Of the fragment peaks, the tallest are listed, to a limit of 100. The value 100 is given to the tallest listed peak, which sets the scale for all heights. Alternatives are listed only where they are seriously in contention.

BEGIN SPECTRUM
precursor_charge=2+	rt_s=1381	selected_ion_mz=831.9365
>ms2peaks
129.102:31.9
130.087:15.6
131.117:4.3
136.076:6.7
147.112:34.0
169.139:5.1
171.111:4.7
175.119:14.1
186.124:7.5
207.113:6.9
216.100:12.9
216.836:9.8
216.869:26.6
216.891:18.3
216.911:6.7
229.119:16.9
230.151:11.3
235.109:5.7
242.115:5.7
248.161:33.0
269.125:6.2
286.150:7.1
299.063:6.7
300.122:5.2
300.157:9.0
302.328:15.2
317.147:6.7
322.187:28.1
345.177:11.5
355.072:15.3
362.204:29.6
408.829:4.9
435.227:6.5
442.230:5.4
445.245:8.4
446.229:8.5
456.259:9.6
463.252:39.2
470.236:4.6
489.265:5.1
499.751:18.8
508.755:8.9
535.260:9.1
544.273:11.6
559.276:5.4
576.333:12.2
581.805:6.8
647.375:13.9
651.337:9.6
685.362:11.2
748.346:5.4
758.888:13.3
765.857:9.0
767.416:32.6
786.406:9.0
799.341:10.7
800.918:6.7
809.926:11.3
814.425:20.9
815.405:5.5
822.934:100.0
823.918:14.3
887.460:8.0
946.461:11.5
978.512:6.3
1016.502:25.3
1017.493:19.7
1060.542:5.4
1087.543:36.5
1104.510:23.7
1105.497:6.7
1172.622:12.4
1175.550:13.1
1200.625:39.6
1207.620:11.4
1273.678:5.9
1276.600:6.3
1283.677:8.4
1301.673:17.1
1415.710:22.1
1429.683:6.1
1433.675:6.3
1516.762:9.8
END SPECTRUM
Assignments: y1 = 147.112, y2 = 248.161, y3 = 362.204, y4 = 463.252, y5 = 576.333, y6 = 647.375, y9 = 978.512, y12 = 1207.620, y15^2 = 767.416, b2 = 286.150, b4 = 456.259, b7 = 685.362, b8 = 786.406, b9 = 887.460, b10 = 1016.502, b10^2 = 508.755, b11 = 1087.543, b11^2 = 544.273, b12 = 1200.625, b13 = 1301.673, b13^2 = 651.337, b14 = 1415.710, b15 = 1516.762, b15^2 = 758.888, y1-18 = 129.102, y1-17 = 130.087, y2-18 = 230.151, y3-17 = 345.177, y4-18 = 445.245, y4-17 = 446.229, b2-17 = 269.125, b9-18^2 = 435.227, b10-18^2 = 499.751, a12 = 1172.622, a13 = 1273.678, parent-18^2 = 822.934, internal-AV = 171.111, internal-TN = 216.100, internal-TNT = 317.147
Proposed peptides: {"ERAVSAATTEALTNTK": "confident, 99%"}
Formula: C68H119N21O27; Monoisotopic mass: 1661.8584 Da; Mass error: +0.0 ppm; Intensity explained: 61%; Bonds covered: 12 of 15; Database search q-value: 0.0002; Measured neutral mass: 1661.858 Da

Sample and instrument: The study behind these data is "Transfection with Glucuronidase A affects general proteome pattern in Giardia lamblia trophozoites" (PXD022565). Species sampled: Giardia duodenalis assemblage B. Recorded for this sample: strain: WBC6; material: trophozoites; genotype: wild type (untransfected); medium: modified TYI-S-33. The peptides come from proteins digested with trypsin. These are HCD spectra acquired on Q Exactive HF.